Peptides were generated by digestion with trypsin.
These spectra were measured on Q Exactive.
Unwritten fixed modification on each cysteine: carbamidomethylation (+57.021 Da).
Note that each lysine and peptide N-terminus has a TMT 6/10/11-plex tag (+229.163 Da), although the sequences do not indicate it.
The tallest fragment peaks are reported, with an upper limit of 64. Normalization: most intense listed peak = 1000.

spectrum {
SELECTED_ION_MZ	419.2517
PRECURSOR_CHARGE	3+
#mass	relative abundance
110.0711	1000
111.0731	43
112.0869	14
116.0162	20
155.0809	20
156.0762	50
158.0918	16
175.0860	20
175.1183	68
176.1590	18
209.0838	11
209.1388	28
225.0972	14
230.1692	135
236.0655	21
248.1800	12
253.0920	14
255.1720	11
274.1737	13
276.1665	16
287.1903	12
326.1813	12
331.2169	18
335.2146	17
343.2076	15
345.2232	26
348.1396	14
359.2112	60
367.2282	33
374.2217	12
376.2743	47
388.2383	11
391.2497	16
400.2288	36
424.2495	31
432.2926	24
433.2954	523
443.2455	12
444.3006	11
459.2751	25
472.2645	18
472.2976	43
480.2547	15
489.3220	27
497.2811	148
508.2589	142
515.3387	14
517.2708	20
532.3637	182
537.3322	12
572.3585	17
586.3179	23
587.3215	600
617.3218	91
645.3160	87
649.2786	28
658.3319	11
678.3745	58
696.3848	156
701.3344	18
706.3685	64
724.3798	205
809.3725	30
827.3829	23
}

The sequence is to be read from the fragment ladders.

Precursor m/z 419.2517, charge 3+, neutral mass 1254.733 Da.

y-ion series, C-terminus onward, starting at 19.018 (water plus a proton):
y1 376.2743: +357.2565 = K(+229.16)
y2 433.2954: +57.0211 = G
y3 532.3637: +99.0683 = V
The last y ion falls 723.38 short of MH+, which corresponds to an unresolved gap

b-ion ladder, read starting at the N-terminus, from a single proton (1.007):
b1 359.2112: +358.2039 = E with the terminal +229.16
b2 472.2976: +113.0864 = L/I
b3 587.3215: +115.0239 = D
b4 724.3798: +137.0583 = H
How far from the last b ion to MH+ minus water? 513.35 = a gap that fits K(+229.16) + R (order open)

The matched sequence, ELDHVGK, has a theoretical mass of 1254.734 Da. Telling L from I takes more than these masses.

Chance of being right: 98%
Assigned peaks: 110.07 Imm-H, 111.07 Imm-H iso1, 225.10 internal DH-CO, 230.17 whole tag, 253.09 internal DH, 331.22 a1, 335.21 y4 2+, 359.21 b1, 376.27 y1, 433.30 y2, 444.30 a2, 472.30 b2, 515.34 y3-NH3, 532.36 y3, 587.32 b3, 696.38 a4, 706.37 b4-H2O, 724.38 b4